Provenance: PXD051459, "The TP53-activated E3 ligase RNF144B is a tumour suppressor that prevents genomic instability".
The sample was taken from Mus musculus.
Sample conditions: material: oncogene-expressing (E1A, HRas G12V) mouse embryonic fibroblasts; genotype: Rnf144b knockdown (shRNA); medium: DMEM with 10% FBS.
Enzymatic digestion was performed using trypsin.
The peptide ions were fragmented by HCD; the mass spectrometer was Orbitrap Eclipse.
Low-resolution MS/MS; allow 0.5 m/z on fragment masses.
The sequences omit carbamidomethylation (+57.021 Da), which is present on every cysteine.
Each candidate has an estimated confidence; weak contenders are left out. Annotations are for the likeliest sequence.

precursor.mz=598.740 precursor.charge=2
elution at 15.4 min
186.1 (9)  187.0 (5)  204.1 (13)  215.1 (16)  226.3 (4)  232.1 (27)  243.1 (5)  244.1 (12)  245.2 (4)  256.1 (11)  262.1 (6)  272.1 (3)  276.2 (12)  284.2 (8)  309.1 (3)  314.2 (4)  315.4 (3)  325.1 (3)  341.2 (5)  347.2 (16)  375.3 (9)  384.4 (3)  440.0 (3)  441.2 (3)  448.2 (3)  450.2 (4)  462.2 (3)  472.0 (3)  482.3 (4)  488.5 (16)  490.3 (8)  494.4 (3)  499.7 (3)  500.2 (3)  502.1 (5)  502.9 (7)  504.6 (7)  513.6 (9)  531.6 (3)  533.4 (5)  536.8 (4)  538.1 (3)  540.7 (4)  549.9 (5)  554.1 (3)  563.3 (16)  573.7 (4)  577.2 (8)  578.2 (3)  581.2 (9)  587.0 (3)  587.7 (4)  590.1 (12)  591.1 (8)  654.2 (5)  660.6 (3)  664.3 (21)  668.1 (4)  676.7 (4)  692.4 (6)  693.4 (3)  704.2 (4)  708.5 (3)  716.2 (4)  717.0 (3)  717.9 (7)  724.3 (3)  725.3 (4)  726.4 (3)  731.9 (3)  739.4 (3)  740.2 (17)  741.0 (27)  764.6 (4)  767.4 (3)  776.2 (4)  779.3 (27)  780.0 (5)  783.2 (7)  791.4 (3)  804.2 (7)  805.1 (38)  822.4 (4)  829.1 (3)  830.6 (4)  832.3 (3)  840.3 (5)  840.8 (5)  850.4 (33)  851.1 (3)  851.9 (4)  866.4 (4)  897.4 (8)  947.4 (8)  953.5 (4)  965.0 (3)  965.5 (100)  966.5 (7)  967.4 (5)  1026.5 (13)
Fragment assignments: a2 (204.1) | b2-NH3 (215.1) | b2 (232.1) | y2-H2O (244.1) | y2 (262.1) | b3 (347.2) | y3 (375.3) | y4 (490.3) | y10²⁺ (563.3) | parent-H2O²⁺ (590.1) | y6 (664.3) | y7 (779.3) | b8 (822.4) | y8 (850.4) | y9-H2O (947.4) | y9 (965.5) | y9 iso1 (966.5)
Best candidate: ACDADSSDLDK
How sure: 0.99
Modifications: only the fixed ones; Chemical formula: C45H73N13O23S; Calculated monoisotopic mass: 1195.4663 Da; Share of listed intensity explained: 42%; Protein: FAT atypical cadherin 1 (Fat1, A0A1L1SQU7); Protein's organism: Mus musculus